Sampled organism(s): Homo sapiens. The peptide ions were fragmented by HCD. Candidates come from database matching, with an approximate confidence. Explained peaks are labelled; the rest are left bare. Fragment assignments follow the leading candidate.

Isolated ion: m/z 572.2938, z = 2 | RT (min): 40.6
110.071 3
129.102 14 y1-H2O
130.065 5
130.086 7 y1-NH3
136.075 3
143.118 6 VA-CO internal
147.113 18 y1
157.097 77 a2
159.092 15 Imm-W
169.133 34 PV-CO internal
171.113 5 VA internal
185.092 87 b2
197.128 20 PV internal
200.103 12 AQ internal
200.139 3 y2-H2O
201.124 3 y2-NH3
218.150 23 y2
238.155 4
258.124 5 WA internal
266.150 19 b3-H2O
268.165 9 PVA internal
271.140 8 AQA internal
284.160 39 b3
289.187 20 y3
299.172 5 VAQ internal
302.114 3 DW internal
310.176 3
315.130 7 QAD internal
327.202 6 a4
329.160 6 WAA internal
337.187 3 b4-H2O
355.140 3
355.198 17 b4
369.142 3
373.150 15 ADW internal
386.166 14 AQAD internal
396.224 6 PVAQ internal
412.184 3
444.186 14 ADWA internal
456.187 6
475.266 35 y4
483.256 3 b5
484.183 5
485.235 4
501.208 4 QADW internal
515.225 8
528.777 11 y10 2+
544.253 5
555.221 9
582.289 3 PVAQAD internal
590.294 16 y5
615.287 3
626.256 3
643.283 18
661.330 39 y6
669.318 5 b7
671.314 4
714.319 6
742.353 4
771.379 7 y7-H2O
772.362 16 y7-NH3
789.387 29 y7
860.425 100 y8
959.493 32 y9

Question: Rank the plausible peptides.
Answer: SPVAQADWAAK
Est. probability: 0.99

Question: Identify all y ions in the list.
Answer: y1, y2, y3, y4, y5, y6, y7, y8, y9 and y10.